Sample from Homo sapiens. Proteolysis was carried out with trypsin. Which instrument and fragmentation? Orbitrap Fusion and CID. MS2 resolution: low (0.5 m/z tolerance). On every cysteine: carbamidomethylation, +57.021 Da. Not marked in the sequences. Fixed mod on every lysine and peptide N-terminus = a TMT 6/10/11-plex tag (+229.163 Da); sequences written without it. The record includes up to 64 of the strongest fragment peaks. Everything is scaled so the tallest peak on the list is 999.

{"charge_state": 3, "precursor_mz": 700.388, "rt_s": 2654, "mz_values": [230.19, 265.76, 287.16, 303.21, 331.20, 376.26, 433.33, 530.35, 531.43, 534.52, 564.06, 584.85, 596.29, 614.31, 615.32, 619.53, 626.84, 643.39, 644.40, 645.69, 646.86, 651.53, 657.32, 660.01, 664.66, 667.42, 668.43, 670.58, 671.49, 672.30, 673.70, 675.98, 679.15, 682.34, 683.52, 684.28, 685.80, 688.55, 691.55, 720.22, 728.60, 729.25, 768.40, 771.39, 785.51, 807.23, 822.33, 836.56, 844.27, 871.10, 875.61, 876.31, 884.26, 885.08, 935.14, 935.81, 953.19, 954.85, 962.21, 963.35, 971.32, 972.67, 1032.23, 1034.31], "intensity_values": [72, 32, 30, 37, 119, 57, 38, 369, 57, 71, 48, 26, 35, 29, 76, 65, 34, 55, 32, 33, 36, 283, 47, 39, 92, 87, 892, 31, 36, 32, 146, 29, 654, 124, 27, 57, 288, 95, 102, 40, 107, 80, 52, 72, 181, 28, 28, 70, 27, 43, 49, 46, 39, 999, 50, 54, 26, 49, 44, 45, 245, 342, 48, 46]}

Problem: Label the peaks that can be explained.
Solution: y15^2+ at 885.08 | y3 at 530.35 | b13^2+ at 785.51 | b1 at 331.20 | b12^2+ at 728.60 | y14^2+ at 836.56 | y1 at 376.26 | y3 isotope at 531.43 | y4 at 643.39 | y2 at 433.33 | a1 at 303.21 | b4 at 596.29

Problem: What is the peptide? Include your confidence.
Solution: TPPAGREETSSNLPGK
Confidence: 99%

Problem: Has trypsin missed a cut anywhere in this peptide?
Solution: 1, on the C-terminal side of R6.

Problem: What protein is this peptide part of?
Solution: KN motif and ankyrin repeat domain-containing protein 4 (KANK4, Q5T7N3), residues 530 to 545.

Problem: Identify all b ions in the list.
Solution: b1, b4, b12 and b13.

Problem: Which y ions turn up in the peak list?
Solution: y1, y2, y3, y4, y14 and y15.